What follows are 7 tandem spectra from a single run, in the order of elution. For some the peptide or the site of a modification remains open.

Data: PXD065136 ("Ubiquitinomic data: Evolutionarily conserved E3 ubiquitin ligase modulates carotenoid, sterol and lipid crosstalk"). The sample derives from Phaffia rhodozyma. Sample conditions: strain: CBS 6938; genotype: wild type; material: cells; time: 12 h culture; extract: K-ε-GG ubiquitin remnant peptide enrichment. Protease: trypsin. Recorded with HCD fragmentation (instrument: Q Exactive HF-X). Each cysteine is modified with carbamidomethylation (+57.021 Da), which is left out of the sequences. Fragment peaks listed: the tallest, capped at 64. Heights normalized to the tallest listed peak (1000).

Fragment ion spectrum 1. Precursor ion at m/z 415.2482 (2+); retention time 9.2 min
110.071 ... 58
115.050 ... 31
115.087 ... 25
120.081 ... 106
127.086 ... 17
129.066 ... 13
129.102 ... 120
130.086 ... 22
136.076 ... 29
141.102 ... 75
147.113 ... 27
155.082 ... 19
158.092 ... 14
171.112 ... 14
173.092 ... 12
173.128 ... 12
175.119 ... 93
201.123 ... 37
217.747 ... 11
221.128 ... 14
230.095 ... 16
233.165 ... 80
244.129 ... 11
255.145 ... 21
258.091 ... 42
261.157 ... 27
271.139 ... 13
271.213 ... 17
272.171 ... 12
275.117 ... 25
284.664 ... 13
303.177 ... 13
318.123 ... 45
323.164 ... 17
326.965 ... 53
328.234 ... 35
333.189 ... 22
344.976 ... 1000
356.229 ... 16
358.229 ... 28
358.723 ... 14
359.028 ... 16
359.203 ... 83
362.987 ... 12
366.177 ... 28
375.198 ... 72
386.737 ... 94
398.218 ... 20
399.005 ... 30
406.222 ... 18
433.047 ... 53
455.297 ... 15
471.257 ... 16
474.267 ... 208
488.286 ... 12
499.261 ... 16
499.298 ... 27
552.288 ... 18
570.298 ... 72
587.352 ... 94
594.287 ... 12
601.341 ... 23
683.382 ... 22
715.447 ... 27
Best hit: [+43.0058]-AVKLAER
Estimated probability: 0.35
Alternatives: none
Annotated peaks: 115.050 [b1]; 158.092 [y1-NH3]; 175.119 [y1]; 358.229 [y6 2+]; 375.198 [y3]; 455.297 [b4]; 471.257 [y4-NH3]; 488.286 [y4]; 715.447 [y6]

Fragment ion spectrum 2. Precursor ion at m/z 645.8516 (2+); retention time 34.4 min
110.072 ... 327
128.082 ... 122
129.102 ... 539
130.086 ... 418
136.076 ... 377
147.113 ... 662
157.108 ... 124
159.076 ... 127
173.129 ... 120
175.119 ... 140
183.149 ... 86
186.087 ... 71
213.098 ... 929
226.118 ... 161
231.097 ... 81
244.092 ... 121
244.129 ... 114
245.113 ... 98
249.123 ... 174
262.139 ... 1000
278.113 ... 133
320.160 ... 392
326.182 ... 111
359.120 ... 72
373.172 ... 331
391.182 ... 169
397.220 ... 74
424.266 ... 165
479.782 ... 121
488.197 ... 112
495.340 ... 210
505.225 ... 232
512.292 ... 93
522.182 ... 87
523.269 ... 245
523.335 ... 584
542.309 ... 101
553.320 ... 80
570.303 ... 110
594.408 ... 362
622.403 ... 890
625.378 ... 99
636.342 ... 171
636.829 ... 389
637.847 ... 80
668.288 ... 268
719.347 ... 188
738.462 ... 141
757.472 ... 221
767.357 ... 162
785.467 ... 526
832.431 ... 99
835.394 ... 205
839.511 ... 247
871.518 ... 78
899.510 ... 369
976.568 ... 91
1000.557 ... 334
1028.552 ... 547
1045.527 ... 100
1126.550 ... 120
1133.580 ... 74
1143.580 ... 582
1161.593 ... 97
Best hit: RGPLVVYNEDK with an M+1 precursor
Estimated probability: 0.90
Alternatives: none
Mods: none | Theoretical neutral mass: 1288.6776 Da | Residues whose order the peaks leave open: G2-L4
Annotated peaks: 129.102 [y1-H2O]; 130.086 [y1-NH3]; 136.076 [imm. Y]; 147.113 [y1]; 244.092 [int. NE]; 244.129 [y2-H2O]; 245.113 [y2-NH3]; 262.139 [y2]; 278.113 [int. YN]; 359.120 [int. NED]; 373.172 [y3-H2O]; 391.182 [y3]; 424.266 [b4]; 488.197 [y4-NH3]; 495.340 [a5]; 505.225 [y4]; 522.182 [int. YNED]; 523.335 [b5]; 594.408 [a6]; 622.403 [b6]; 636.342 [precursor-H2O 2+]; 636.829 [precursor-NH3 2+]; 668.288 [y5]; 757.472 [a7]; 767.357 [y6]; 785.467 [b7]; 871.518 [a8]; 899.510 [b8]; 1000.557 [a9]; 1028.552 [b9]; 1126.550 [b10-NH3]; 1133.580 [y10]; 1143.580 [b10]

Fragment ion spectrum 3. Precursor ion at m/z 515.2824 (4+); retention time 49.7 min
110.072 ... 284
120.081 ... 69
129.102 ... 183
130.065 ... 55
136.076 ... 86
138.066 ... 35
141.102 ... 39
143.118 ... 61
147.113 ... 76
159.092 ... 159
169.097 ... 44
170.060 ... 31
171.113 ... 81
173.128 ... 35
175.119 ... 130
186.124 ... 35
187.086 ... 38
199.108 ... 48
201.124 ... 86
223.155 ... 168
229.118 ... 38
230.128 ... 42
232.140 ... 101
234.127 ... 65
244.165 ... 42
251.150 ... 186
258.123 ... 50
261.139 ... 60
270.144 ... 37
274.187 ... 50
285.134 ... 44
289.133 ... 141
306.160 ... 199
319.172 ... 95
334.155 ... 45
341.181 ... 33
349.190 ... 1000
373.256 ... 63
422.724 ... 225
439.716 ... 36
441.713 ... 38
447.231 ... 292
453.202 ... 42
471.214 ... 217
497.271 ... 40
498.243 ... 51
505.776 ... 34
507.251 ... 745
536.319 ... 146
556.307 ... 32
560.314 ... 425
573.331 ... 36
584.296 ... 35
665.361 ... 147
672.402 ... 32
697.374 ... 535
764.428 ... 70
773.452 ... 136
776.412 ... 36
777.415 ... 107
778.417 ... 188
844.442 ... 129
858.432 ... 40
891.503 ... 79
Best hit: TPAADGKPAKQEVVEYVVR with an M+1 precursor
Estimated probability: 0.90
Alternatives: none
Mods: none | Theoretical neutral mass: 2056.0953 Da | Residues whose order the peaks leave open: T1-P2, D5-V13
Annotated peaks: 136.076 [imm. Y]; 171.113 [a2]; 175.119 [y1]; 199.108 [b2]; 270.144 [b3]; 274.187 [y2]; 341.181 [b4]; 373.256 [y3]; 536.319 [y4]; 665.361 [y5]; 764.428 [y6]

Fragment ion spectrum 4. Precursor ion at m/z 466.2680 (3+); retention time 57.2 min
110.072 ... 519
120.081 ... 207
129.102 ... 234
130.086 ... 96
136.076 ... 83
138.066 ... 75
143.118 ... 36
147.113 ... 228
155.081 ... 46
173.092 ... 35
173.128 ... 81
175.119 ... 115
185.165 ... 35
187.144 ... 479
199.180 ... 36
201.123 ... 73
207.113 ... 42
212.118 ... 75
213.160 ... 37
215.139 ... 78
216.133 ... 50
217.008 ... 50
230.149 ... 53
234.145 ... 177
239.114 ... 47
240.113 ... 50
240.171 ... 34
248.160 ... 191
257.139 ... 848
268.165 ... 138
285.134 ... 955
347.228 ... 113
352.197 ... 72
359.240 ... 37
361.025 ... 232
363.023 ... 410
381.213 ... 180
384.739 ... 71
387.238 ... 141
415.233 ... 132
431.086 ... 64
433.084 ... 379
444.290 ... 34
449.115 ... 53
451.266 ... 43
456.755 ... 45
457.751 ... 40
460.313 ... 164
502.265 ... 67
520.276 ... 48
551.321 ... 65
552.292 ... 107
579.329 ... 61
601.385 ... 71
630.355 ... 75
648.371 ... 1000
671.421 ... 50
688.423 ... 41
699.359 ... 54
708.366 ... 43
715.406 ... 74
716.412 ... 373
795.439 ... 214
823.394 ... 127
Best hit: LTHVGAEDILVTK with an M+1 precursor
Estimated probability: 0.99
Alternatives: none
Mods: none | Theoretical neutral mass: 1394.7769 Da | Residues whose order the peaks leave open: L1-T2, G5-A6
Annotated peaks: 110.072 [imm. H]; 129.102 [y1-H2O]; 130.086 [y1-NH3]; 147.113 [y1]; 187.144 [a2]; 215.139 [b2]; 230.149 [y2-H2O]; 248.160 [y2]; 347.228 [y3]; 352.197 [b3]; 451.266 [b4]; 460.313 [y4]; 579.329 [b6]; 688.423 [y6]; 708.366 [b7]; 823.394 [b8]

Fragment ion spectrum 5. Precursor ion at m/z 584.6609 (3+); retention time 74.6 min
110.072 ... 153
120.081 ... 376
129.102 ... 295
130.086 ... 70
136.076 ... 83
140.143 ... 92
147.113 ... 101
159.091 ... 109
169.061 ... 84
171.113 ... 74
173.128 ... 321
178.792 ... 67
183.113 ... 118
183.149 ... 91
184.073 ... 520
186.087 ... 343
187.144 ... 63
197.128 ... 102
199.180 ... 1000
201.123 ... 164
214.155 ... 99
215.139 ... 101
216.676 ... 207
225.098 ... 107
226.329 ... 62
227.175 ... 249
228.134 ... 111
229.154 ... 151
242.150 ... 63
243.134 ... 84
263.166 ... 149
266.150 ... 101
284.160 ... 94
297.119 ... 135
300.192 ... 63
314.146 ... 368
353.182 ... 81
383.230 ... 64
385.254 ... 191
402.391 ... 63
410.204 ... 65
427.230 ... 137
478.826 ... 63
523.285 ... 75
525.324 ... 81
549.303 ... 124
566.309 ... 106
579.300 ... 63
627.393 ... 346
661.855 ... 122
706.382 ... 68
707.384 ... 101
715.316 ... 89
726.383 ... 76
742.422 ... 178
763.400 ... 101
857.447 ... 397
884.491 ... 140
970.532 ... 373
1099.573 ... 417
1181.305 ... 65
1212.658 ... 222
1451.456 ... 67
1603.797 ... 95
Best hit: LLGQQIELDDK[+114.0429]RPL
Estimated probability: 0.99
Alternatives: none
Mods: a diglycine remnant of ubiquitin on K11 | Theoretical neutral mass: 1750.9577 Da | Termini: one end was not made by the enzyme | Residues whose order the peaks leave open: G3-Q5, P13-L14
Annotated peaks: 199.180 [a2]; 227.175 [b2]; 229.154 [y2]; 314.146 [int. GQQ]; 385.254 [y3]; 427.230 [int. LGQQ]; 523.285 [b5-NH3]; 627.393 [y4]; 661.855 [y10-H2O 2+]; 726.383 [y11-NH3 2+]; 742.422 [y5]; 763.400 [y12 2+]; 857.447 [y6]; 970.532 [y7]; 1099.573 [y8]; 1212.658 [y9]

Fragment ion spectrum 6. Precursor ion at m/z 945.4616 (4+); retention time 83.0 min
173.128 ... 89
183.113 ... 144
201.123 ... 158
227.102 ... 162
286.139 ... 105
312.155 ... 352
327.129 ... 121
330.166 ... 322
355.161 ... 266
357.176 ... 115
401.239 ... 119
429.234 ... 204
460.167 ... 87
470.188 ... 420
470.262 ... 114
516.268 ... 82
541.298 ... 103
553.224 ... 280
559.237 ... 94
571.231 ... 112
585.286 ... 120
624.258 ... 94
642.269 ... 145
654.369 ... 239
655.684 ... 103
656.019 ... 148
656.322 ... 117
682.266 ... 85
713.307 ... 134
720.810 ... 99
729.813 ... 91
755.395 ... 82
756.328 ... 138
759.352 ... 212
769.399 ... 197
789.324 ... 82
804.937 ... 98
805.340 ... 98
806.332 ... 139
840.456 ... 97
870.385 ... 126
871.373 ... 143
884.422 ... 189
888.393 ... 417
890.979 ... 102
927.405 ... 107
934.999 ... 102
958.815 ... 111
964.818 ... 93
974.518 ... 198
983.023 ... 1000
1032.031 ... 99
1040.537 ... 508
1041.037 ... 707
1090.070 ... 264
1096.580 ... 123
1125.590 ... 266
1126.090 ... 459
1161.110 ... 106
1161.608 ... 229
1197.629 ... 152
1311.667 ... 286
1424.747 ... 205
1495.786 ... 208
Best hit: VTEVSNEEPEQDTAAVDPSTALALNTIVDDHK[+114.0429]QK
Estimated probability: 0.99
Alternatives: none
Mods: a diglycine remnant of ubiquitin on K32 | Theoretical neutral mass: 3777.8181 Da | Termini: one end was not made by the enzyme | Residues whose order the peaks leave open: V1-T2, N6-E7, P9-T13, P18-S19, I27-V28, H31-K34
Annotated peaks: 173.128 [a2]; 183.113 [b2-H2O]; 201.123 [b2]; 227.102 [int. EP]; 286.139 [int. AVD]; 312.155 [b3-H2O]; 330.166 [b3]; 355.161 [int. PEQ]; 357.176 [int. AAVD]; 401.239 [a4]; 429.234 [b4]; 460.167 [int. SNEE]; 470.188 [int. NEEP]; 470.262 [int. PSTAL]; 516.268 [b5]; 541.298 [int. PSTALA]; 571.231 [int. PEQDT]; 642.269 [int. PEQDTA]; 654.369 [y4]; 655.684 [y17 3+]; 656.019 [y17 3+ 13C]; 759.352 [b7]; 769.399 [y5]; 804.937 [y13 2+]; 840.456 [y14 2+]; 870.385 [b8-H2O]; 871.373 [b8-NH3]; 884.422 [y6]; 888.393 [b8]; 890.979 [y15 2+]; 974.518 [y17-NH3 2+]; 983.023 [y17 2+]; 1032.031 [y18-NH3 2+]; 1040.537 [y18 2+]; 1041.037 [y18 2+ 13C]; 1090.070 [y19 2+]; 1096.580 [y8]; 1125.590 [y20 2+]; 1126.090 [y20 2+ 13C]; 1161.110 [y21 2+]; 1161.608 [y21 2+ 13C]; 1197.629 [y9]; 1311.667 [y10]; 1424.747 [y11]; 1495.786 [y12]

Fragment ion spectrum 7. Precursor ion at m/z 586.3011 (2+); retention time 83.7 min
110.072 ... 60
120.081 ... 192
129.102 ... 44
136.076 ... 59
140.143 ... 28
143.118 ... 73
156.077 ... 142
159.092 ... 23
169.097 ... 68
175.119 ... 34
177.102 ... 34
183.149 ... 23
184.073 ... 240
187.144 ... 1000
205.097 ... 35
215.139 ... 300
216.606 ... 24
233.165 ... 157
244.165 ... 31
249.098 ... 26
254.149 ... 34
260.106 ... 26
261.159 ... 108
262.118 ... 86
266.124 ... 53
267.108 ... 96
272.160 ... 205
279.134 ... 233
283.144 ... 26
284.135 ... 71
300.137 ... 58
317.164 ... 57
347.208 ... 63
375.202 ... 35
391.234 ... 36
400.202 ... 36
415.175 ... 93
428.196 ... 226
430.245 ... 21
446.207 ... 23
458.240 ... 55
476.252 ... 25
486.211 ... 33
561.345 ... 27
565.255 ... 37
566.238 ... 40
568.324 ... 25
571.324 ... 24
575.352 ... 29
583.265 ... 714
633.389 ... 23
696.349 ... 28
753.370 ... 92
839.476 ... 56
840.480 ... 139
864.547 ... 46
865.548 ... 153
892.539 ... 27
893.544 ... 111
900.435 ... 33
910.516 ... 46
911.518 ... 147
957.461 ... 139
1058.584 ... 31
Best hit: TLGFGIPAMQH
Estimated probability: 0.99
Alternatives: none
Mods: none | Theoretical neutral mass: 1170.5856 Da | Termini: one end was not made by the enzyme | Residues whose order the peaks leave open: T1-L2
Annotated peaks: 110.072 [imm. H]; 120.081 [imm. F]; 156.077 [y1]; 169.097 [int. PA]; 177.102 [int. GF-CO]; 187.144 [a2]; 205.097 [int. GF]; 215.139 [b2]; 244.165 [a3]; 254.149 [b3-H2O]; 260.106 [int. MQ]; 262.118 [int. GFG]; 266.124 [y2-H2O]; 267.108 [y2-NH3]; 272.160 [b3]; 284.135 [y2]; 300.137 [int. PAM]; 375.202 [int. LGFG]; 415.175 [y3]; 428.196 [int. PAMQ]; 458.240 [b5-H2O]; 476.252 [b5]; 486.211 [y4]; 566.238 [y5-NH3]; 571.324 [b6-H2O]; 583.265 [y5]; 696.349 [y6]; 753.370 [y7]; 900.435 [y8]; 957.461 [y9]